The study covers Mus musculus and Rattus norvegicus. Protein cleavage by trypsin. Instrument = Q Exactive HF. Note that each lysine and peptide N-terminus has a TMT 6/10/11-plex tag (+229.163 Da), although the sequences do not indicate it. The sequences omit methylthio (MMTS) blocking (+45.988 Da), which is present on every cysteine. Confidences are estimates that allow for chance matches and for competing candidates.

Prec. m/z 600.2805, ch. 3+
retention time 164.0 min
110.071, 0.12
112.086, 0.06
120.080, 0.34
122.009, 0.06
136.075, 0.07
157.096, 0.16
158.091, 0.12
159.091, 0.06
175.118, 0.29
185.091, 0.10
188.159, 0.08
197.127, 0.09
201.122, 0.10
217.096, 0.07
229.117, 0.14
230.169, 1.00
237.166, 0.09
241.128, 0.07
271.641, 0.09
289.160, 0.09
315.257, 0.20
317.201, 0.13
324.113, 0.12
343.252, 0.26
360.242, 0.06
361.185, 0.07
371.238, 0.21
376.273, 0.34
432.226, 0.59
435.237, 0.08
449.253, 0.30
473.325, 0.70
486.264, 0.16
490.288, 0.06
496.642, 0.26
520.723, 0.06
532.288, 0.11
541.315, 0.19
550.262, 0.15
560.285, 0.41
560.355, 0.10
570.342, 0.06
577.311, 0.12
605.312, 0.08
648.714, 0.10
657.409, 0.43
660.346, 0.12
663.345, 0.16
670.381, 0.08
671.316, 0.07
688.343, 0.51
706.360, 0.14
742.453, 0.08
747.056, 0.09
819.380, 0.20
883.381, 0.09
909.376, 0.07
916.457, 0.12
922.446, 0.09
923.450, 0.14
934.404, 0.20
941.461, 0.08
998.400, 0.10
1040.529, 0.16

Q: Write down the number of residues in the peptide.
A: It has 13 residues.

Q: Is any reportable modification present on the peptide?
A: Affirmative: oxidation on M12.

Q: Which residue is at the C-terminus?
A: R, that is, arginine.

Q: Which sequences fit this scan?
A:
#1 SDQQLDCALDLM(+15.99)R - very high

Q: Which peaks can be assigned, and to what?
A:
imm R-NH3: 112.086
y1-NH3+: 158.091
y1+: 175.118
tag ion: 230.169
b1+: 317.201
y3-CH4SO+: 371.238
b2+: 432.226
y3+: 435.237
y4-CH4SO+: 486.264
a3+: 532.288
y4+: 550.262
b3+: 560.285
a4+: 660.346
y5+: 663.345
y6-CH4SO+: 670.381
b4-NH3+: 671.316
b4+: 688.343
y7-CH4SO+: 819.380
y7+: 883.381
b6+: 916.457
y8-CH4SO+: 934.404
y8+: 998.400

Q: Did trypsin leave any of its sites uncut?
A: None.

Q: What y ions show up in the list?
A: y1, y3, y4, y5, y7 and y8.

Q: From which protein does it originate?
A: F-actin-capping protein subunit beta (Capzb, P47757, Mus musculus), residues 2 to 14 (other genes whose proteins hold it: 2).